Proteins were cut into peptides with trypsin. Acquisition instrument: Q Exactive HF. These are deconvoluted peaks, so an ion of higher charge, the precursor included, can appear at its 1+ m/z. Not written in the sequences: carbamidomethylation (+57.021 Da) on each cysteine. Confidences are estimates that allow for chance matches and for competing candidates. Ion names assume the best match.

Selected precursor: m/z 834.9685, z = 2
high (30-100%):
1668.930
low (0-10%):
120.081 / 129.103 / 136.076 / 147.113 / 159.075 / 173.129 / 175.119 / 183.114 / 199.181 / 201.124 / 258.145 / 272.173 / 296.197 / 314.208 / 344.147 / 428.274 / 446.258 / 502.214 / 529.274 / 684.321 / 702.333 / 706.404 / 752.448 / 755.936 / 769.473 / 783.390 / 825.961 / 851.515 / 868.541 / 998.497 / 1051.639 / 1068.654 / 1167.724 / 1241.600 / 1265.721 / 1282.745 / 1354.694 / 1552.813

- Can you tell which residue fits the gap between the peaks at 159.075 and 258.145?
  The observed gap, 99.070, agrees with the residue mass of valine (V), 99.068.

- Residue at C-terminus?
  Arginine, symbol R.

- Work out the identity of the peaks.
  175.119 [y1], 272.173 [y2], 428.274 [y3], 769.473 [y6], 868.541 [y7], 1068.654 [y9], 1167.724 [y10], 1282.745 [y11], 706.404 [y12 2+], 755.936 [y13 2+], 159.075 [b2], 258.145 [b3], 502.214 [b5], 702.333 [b7], 752.448 [y6-NH3], 851.515 [y7-NH3], 1051.639 [y9-NH3], 1265.721 [y11-NH3], 684.321 [b7-H2O], 783.390 [b8-H2O], 825.961 [precursor-H2O 2+], 1668.930 [precursor], 344.147 [internal VED]

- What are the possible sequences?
  SAVEDVTVVILDRPR 99%

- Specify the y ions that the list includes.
  y1, y2, y3, y6, y7, y9, y10, y11, y12 and y13.

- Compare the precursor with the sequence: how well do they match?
  Theoretical m/z = 834.9676, thus error = +1.1 ppm.

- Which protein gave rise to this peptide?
  Fructose-1,6-bisphosphatase (glpX, A0ABY3YZG8), residues 169 to 183.